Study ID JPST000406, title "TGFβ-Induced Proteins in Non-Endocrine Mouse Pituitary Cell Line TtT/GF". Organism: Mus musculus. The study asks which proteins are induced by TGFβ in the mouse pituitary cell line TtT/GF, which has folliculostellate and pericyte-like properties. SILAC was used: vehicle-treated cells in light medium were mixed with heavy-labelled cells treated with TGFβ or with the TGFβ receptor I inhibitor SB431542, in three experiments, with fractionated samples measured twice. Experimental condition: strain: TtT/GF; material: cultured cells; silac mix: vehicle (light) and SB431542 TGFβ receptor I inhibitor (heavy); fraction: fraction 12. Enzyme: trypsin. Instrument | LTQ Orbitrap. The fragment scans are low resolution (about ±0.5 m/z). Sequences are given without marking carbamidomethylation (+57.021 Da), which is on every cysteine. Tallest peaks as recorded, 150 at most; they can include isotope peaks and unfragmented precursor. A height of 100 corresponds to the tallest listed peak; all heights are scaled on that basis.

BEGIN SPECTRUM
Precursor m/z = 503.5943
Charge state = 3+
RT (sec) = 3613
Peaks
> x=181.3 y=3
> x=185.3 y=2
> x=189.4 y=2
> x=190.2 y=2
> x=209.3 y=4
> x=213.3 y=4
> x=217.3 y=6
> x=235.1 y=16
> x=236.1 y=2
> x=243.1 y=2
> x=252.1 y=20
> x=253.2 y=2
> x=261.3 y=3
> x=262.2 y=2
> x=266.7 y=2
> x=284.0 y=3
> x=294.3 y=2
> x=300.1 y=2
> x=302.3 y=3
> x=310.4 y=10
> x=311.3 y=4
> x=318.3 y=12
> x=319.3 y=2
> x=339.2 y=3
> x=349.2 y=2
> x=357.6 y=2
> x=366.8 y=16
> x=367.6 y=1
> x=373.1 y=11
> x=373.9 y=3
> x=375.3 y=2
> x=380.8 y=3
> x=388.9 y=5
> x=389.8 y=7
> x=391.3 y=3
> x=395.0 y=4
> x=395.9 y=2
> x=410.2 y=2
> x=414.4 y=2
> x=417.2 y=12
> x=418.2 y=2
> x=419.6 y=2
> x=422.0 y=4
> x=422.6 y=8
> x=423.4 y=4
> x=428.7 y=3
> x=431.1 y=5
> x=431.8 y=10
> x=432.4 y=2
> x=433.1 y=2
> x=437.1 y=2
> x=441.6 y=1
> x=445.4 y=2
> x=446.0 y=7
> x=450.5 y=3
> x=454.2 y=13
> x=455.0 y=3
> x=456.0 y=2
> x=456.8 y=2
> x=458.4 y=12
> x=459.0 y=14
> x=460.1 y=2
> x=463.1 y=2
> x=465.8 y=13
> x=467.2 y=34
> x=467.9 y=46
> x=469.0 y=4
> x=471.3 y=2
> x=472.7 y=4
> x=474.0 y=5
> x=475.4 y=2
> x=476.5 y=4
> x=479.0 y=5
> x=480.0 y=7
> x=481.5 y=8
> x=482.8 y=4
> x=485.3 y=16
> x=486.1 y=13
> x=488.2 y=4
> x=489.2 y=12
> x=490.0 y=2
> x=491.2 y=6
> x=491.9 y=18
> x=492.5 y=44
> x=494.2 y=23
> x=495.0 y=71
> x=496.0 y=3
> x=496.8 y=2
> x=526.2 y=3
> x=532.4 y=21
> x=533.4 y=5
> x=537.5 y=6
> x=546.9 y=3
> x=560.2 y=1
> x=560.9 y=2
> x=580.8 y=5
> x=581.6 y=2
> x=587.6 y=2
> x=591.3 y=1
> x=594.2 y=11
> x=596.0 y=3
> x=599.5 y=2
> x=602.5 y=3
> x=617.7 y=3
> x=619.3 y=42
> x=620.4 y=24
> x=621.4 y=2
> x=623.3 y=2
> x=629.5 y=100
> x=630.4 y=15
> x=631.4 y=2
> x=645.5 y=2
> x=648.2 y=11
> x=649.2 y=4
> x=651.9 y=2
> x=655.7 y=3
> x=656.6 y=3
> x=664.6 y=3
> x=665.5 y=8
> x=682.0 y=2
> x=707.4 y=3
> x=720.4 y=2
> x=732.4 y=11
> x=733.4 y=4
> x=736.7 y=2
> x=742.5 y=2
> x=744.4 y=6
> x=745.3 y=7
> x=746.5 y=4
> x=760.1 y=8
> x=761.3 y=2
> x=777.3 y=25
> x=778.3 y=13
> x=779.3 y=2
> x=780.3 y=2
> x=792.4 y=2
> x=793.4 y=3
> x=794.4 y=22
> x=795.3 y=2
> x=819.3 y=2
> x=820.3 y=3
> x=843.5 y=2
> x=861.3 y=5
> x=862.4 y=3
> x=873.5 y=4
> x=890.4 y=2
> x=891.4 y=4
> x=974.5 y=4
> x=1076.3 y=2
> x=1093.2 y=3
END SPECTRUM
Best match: NHPWLELSDVHR(+6.02)
ID confidence: secure
Formula: C61[13C]6H99N21O19; Monoisotopic mass: 1507.7627 Da; Precursor mass error: -1.1 ppm; Backbone bonds with an ion: 10 of 11; Protein match: Polymerase delta-interacting protein 2 (Poldip2, Q91VA6); Species: Mus musculus; Neutral mass: 1507.761 Da; Residues whose order the peaks leave open: H11-R12
Identified fragments: {"235.1": "b2-NH3", "252.1": "b2", "310.4": "y5^2", "318.3": "y2", "349.2": "b3", "366.8": "y6^2", "417.2": "y3", "418.2": "y3 13C", "465.8": "y11^3", "489.2": "b8^2", "580.8": "y9^2", "619.3": "y5", "629.5": "y10^2", "648.2": "b5", "649.2": "b5 13C", "732.4": "y6", "733.4": "y6 13C", "777.3": "b6", "778.3": "b6 13C", "890.4": "b7", "974.5": "y8"}